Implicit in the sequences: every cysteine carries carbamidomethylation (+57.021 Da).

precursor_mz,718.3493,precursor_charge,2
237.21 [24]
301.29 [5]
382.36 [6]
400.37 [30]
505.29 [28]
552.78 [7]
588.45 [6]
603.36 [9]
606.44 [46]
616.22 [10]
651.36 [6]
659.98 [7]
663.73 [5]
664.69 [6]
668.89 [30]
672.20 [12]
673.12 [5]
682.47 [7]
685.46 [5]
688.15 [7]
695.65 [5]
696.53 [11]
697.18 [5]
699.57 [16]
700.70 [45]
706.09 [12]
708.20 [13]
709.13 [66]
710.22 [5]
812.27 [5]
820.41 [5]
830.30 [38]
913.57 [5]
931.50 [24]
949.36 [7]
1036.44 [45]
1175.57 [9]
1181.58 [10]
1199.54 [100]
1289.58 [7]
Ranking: {"VHYSEVDTPFNK": "99%"}
Mods: none
Formula: C65H94N16O21
Error: +4.2 ppm
Protein: THO complex subunit MFT1 (MFT1, P33441)
Residues: 15-26
Species: Saccharomyces cerevisiae
Interpreted peaks: 237.21 = b2, 382.36 = b3-H2O, 400.37 = b3, 505.29 = y4, 606.44 = y5, 616.22 = b5, 659.98 = y11-H2O^2, 668.89 = y11^2, 697.18 = b6-H2O, 709.13 = parent-H2O^2, 812.27 = b7-H2O, 820.41 = y7, 830.30 = b7, 913.57 = b8-H2O, 931.50 = b8, 949.36 = y8, 1036.44 = y9, 1175.57 = b10, 1181.58 = y10-H2O, 1199.54 = y10, 1289.58 = b11

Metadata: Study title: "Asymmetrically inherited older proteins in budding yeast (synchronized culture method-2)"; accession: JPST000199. Sample organism: Saccharomyces cerevisiae. Conditions of this sample: run type: fraction series; material: mother cells; time: one synchronized cell cycle from virgin G1 cells; fraction: 8. Digested with trypsin. The experiment used LTQ Orbitrap as its mass spectrometer. Low-resolution MS/MS; allow 0.5 m/z on fragment masses.